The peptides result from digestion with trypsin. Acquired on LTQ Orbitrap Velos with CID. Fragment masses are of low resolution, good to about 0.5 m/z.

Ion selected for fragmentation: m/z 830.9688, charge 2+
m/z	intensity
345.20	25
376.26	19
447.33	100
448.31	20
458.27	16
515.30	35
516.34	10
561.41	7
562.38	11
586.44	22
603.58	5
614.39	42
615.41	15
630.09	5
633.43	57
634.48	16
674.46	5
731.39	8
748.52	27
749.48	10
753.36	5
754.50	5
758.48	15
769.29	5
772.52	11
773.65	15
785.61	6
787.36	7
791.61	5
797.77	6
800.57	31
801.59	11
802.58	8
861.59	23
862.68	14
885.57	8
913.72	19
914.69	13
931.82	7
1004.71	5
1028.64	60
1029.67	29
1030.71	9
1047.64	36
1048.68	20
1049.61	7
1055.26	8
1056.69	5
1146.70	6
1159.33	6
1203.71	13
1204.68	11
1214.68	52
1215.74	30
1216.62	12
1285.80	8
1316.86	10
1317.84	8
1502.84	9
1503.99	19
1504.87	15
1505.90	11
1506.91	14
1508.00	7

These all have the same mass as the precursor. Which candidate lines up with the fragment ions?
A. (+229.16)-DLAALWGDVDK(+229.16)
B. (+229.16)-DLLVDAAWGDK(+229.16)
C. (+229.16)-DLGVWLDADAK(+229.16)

Option C, (+229.16)-DLGVWLDADAK(+229.16).

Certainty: confident
Fragment annotation:
y1 +K(+229.16): 376.26
y2 +A: 447.33
y3 +D: 562.38
y4 +A: 633.43
y5 +D: 748.52
y6 +L: 861.59
y7 +W: 1047.64
y8 +V: 1146.70
y9 +G: 1203.71
y10 +L: 1316.86
b1 +(+229.16)-D: 345.20
b2 +L: 458.27
b3 +G: 515.30
b4 +V: 614.39
b5 +W: 800.57
b6 +L: 913.72
b7 +D: 1028.64
b9 +AD: 1214.68
b10 +A: 1285.80
y5-17: 731.39
a4: 586.44
a5: 772.52
a6: 885.57
y2+i: 448.31
b3+i: 516.34
y4+i: 634.48
y5+i: 749.48
b5+i: 801.59
y6+i: 862.68
b6+i: 914.69
b7+i: 1029.67
y7+i: 1048.68
y9+i: 1204.68
b9+i: 1215.74
y10+i: 1317.84